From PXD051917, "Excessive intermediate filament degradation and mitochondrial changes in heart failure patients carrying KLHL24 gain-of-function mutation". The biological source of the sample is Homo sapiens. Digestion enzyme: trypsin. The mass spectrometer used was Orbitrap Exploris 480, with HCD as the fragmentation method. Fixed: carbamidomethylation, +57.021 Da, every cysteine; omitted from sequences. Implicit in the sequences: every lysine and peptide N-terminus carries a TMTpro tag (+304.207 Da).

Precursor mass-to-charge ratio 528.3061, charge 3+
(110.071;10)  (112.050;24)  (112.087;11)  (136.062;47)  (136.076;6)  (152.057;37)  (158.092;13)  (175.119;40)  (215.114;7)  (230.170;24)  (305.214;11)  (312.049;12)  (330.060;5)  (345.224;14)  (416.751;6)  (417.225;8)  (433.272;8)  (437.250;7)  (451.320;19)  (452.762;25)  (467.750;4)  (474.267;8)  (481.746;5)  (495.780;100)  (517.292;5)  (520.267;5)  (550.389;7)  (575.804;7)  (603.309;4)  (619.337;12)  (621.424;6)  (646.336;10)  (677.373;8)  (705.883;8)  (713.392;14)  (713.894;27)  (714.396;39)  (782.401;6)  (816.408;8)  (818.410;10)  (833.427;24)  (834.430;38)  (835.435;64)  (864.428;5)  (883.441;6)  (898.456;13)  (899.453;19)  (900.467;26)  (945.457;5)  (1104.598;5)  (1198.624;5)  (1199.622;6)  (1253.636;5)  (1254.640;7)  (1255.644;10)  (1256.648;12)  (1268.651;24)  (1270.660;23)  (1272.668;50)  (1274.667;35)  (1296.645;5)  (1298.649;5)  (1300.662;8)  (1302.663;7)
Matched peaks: 451.32 -> y1; 550.39 -> y2; 621.42 -> y3; 433.27 -> b1; 417.23 -> b4^2; 481.75 -> b5^2; 945.46 -> b5-NH3; 112.09 -> imm(R-NH3); 305.21 -> cleaved tag
Assignment: QERDEAVK (high, 90%)
Elemental formula: C55[13C]14H117N15[15N]4O22; Theoretical neutral mass: 1581.8972 Da; Precursor mass error: -0.4 ppm; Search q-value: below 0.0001; Protein match: Shootin-1 (SHTN1, A0MZ66); Species: Homo sapiens; Order not shown by the fragments: E2-D4